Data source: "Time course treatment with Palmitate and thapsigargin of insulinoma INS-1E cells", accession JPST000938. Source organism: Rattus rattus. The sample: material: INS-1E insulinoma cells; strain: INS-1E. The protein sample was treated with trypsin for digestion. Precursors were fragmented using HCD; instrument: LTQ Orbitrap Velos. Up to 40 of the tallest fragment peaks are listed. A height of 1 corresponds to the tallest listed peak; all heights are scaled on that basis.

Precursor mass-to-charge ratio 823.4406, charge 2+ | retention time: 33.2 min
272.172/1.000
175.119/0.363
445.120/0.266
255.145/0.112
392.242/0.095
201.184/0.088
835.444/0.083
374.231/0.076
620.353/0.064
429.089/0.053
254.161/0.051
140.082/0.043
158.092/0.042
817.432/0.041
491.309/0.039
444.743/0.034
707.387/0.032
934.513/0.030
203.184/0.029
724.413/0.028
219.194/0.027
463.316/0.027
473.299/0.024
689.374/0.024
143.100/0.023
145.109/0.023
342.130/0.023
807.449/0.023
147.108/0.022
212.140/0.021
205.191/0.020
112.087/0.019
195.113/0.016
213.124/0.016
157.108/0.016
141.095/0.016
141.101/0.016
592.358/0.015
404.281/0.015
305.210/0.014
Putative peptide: [iTRAQ8plex]-SVESQVVPEDPR
Certainty: 99%
Theoretical neutral mass: 1644.8626 Da
Intensity explained: 72%
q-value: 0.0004
Protein match: Kinase D-interacting substrate of 220 kDa (Kidins220, Q9EQG6)
Location: 1270-1281
Neutral mass: 1644.867 Da
Ion assignments:
175.119	y1
272.172	y2
392.242	b1
491.309	b2
620.353	b3
707.387	b4
835.444	b5
934.513	b6
157.108	y1-H2O
158.092	y1-NH3
254.161	y2-H2O
255.145	y2-NH3
473.299	b2-H2O
689.374	b4-H2O
817.432	b5-H2O
463.316	a2
592.358	a3
807.449	a5
342.130	PED internal
112.087	immonium R-NH3
305.210	whole tag